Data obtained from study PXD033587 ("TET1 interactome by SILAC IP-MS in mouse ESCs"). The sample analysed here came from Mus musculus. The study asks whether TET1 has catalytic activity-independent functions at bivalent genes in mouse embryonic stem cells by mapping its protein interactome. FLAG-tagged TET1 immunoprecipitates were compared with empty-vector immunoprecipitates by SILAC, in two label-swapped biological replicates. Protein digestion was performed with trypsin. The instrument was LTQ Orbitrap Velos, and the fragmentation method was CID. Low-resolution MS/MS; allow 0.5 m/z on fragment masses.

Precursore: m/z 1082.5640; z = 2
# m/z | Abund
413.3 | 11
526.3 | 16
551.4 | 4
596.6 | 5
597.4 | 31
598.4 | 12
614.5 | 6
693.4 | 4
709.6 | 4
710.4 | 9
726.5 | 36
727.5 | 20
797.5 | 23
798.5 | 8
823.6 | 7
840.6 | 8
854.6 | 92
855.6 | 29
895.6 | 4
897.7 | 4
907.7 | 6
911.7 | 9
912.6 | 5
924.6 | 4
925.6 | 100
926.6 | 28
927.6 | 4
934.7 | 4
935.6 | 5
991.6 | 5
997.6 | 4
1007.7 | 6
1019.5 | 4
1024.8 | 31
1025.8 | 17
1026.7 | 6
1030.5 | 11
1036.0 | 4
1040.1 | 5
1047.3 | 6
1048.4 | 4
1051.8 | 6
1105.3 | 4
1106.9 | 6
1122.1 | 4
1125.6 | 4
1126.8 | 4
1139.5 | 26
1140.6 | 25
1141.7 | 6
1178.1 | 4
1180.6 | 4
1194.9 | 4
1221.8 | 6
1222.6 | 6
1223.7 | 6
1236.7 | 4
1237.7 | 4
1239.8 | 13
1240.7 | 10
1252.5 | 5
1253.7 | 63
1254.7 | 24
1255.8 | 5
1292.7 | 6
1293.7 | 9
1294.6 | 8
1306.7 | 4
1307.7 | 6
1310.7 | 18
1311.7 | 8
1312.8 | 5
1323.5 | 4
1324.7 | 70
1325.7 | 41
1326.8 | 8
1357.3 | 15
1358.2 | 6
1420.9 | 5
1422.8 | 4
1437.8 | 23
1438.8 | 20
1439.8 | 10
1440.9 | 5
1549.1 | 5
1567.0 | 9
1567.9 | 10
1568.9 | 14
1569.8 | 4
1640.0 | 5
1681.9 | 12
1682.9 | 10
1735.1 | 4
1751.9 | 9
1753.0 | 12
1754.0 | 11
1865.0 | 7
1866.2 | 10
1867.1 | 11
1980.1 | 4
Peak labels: 413.3: y(3); 526.3: y(4); 597.4: y(5); 598.4: b(6); 710.4: b(7)-NH3; 726.5: y(6); 727.5: b(7); 797.5: y(7); 798.5: y(7) iso1; 823.6: b(8)-NH3; 840.6: b(8); 854.6: y(8); 855.6: y(8) iso1; 911.7: b(9); 912.6: b(9) iso1; 925.6: y(9); 926.6: y(9) iso1; 997.6: a(10); 1024.8: y(10); 1025.8: y(10) iso1; 1047.3: y(20)++; 1221.8: b(12)-H2O; 1222.6: b(12)-NH3; 1223.7: b(12)-NH3 iso1; 1236.7: y(12)-NH3; 1237.7: y(12)-NH3 iso1; 1239.8: b(12); 1240.7: b(12) iso1; 1253.7: y(12); 1254.7: y(12) iso1; 1292.7: b(13)-H2O; 1293.7: b(13)-NH3; 1294.6: b(13)-NH3 iso1; 1306.7: y(13)-H2O; 1307.7: y(13)-NH3; 1310.7: b(13); 1311.7: b(13) iso1; 1324.7: y(13); 1325.7: y(13) iso1; 1437.8: y(14); 1438.8: b(15); 1439.8: b(15) iso1; 1567.0: y(15); 1567.9: b(16); 1681.9: y(16); 1682.9: y(16) iso1; 1751.9: b(18); 1753.0: y(17); 1754.0: y(17) iso1; 1865.0: b(19); 1866.2: b(19) iso1
Top hit: ALINADELANDVAGAEALLDR(+10) (confidence 99%)
Theoretical neutral mass: 2163.1047 Da
Precursor error: +4.0 ppm
Bonds covered: 16 of 20
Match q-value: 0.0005
Protein's organism: Mus musculus
Measured neutral mass: 2163.113 Da
Residues whose order the peaks leave open: L2-N4, N10-D11, D20-R21